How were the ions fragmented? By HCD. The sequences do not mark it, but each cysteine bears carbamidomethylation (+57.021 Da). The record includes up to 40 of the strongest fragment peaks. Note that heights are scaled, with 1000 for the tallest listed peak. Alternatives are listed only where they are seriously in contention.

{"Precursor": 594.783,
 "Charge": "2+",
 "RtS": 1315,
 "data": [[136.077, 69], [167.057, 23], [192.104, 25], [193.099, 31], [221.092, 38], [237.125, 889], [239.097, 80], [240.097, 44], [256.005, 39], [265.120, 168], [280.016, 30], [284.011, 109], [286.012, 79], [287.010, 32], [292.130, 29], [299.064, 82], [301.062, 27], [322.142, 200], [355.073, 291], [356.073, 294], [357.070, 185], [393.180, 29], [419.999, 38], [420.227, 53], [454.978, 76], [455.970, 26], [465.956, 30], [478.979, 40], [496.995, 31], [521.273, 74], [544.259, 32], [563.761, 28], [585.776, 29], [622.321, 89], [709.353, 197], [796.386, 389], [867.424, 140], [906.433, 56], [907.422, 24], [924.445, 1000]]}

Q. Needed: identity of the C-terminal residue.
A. R = arginine.

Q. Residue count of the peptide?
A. Its length is 12 residues.

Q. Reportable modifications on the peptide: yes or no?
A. Modifications to report: none.

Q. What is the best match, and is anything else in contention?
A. TYGASSTTSTGR
Confidence: 99%

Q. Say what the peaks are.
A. immonium Y = 136.077, int(YG-CO) = 193.099, int(YG) = 221.092, a2 = 237.125, b2 = 265.120, int(YGA) = 292.130, b3 = 322.142, b4 = 393.180, y4 = 420.227, y5 = 521.273, y11++ = 544.259, parent-H2O++ = 585.776, y6 = 622.321, y7 = 709.353, y8 = 796.386, y9 = 867.424, y10-H2O = 906.433, y10-NH3 = 907.422, y10 = 924.445

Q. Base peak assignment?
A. Ion y10 is the peak at m/z 924.445: the last 10 residues (GASSTTSTGR), charge 1+.